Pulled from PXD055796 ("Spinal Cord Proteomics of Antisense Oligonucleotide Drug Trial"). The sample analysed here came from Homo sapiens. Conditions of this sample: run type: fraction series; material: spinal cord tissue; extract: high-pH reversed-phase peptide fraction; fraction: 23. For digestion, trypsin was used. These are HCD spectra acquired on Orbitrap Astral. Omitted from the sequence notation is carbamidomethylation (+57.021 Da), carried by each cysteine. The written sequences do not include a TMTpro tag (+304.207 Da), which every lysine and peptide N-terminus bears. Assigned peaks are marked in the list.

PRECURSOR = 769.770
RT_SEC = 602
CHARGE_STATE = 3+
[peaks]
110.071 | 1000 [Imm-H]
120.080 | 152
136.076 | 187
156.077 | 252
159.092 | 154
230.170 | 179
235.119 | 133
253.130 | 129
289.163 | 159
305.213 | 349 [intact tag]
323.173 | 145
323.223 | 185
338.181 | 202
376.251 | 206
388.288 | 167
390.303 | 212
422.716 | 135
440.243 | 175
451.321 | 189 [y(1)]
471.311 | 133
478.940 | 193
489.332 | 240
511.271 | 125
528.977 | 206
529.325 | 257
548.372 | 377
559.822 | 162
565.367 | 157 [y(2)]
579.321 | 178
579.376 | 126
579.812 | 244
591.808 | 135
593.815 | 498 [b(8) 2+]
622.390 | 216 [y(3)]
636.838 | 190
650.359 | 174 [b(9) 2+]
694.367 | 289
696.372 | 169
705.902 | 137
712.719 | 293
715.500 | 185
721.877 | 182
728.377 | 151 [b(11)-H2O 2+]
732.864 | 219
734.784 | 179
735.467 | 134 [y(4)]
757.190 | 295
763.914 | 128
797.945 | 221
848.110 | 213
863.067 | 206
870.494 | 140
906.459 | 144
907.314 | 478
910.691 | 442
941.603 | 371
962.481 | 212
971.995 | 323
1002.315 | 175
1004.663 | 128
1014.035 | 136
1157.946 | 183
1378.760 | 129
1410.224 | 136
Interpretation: EACITLGHLSSVLGNK
Reliability: 90%
PTMs: only the fixed ones; Matched intensity: 21%; Source protein: CLIP-associating protein 1 (CLASP1, Q7Z460); Neutral mass: 2306.288 Da; Residues whose order the peaks leave open: E1-H8, S10-V12